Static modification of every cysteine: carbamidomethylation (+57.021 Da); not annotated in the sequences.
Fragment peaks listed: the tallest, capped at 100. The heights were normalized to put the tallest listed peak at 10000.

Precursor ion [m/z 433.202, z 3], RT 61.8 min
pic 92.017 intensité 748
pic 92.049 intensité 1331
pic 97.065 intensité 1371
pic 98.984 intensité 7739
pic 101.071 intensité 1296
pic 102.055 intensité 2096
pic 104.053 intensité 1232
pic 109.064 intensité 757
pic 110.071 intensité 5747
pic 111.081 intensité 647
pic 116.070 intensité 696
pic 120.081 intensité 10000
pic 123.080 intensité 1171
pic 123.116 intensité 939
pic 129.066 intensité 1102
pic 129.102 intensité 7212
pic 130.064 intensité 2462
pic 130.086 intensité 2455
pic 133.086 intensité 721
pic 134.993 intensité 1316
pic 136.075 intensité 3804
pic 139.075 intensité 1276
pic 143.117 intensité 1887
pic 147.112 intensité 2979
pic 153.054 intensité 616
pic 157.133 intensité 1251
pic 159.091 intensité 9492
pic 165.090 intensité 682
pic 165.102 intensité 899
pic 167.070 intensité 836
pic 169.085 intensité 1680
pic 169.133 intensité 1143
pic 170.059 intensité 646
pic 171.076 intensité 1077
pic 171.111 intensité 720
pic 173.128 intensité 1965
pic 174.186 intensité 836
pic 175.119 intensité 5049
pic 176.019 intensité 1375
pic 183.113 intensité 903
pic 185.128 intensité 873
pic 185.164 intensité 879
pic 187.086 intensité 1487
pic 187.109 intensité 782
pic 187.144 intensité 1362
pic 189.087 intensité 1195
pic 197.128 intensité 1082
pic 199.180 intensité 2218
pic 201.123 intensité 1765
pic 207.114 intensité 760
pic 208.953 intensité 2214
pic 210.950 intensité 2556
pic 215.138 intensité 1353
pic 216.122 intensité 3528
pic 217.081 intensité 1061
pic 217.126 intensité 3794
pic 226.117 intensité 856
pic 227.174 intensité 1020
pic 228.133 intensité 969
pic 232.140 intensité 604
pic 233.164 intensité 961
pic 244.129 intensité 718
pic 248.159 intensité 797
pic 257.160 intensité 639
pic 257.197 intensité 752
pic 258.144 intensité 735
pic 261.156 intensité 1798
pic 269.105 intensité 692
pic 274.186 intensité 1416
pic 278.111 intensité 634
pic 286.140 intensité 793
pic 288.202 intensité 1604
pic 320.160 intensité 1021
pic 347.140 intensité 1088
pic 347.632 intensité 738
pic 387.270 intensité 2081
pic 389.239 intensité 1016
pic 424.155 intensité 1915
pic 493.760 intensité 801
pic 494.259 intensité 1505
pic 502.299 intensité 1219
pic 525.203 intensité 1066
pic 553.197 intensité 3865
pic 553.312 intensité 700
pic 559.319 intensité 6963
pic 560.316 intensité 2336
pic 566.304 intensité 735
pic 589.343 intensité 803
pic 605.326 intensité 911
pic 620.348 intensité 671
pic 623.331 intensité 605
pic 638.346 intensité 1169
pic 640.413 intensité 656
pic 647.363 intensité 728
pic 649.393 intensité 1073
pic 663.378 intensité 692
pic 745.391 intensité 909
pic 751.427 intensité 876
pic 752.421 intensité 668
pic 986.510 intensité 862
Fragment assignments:
- imm. E, 102.055
- imm. H, 110.071
- imm. W, 159.091
- y1, 175.119
- y2-17, 257.160
- y2, 274.186
- int(GDI), 286.140
- y3, 387.270
- b4, 424.155
- y4, 502.299
- a5, 525.203
- b5, 553.197
- y5, 559.319
- y6, 745.391
Interpretation: HGDNEWGDIVR - 99%
PTMs: none | Elemental formula: C55H80N18O19 | Calculated mass: 1296.5847 Da | Explained intensity: 25% | Bonds covered: 7 of 10 | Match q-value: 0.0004 | Precursor neutral mass: 1296.584 Da | Order taken from the database: H1-N4

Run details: Proteins were proteolysed with trypsin. The spectra come from Q Exactive, and fragmentation was by HCD.